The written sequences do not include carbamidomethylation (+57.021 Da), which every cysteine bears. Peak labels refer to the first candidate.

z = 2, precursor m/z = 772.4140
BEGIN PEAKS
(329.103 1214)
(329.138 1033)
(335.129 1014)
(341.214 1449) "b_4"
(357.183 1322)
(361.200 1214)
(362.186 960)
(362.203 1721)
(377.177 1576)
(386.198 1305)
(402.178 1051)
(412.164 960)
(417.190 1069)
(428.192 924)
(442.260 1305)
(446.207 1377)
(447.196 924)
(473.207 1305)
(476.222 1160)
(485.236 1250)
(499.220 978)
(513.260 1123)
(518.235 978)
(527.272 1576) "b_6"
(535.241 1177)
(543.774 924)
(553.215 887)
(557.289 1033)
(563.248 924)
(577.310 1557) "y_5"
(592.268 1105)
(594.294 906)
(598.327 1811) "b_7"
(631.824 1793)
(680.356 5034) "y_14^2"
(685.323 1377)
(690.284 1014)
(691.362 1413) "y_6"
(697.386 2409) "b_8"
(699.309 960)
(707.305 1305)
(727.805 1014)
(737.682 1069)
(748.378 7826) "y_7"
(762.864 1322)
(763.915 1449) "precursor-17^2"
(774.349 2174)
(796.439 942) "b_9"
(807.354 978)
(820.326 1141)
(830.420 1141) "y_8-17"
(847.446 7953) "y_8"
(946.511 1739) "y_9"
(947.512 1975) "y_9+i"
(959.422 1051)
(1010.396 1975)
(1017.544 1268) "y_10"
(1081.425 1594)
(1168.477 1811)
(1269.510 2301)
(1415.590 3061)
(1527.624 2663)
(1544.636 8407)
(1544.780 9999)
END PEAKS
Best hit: AIVGEGAVVGNSTELK 0.99
Molecular formula: C66H114N18O24
Explained intensity: 33%
Residues whose order the peaks leave open: A1-I2, V3-G4, E5-G6, S12-K16
Likely co-fragmented peptide: GAFTSAGMDGSSDWR, 2+, precursor 772.82. Ions: b_4 377.177, y_3 476.222, b_7 592.268, y_6 707.305, y_9 1010.396, y_10 1081.425, y_12 1269.510

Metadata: Digestion enzyme: trypsin.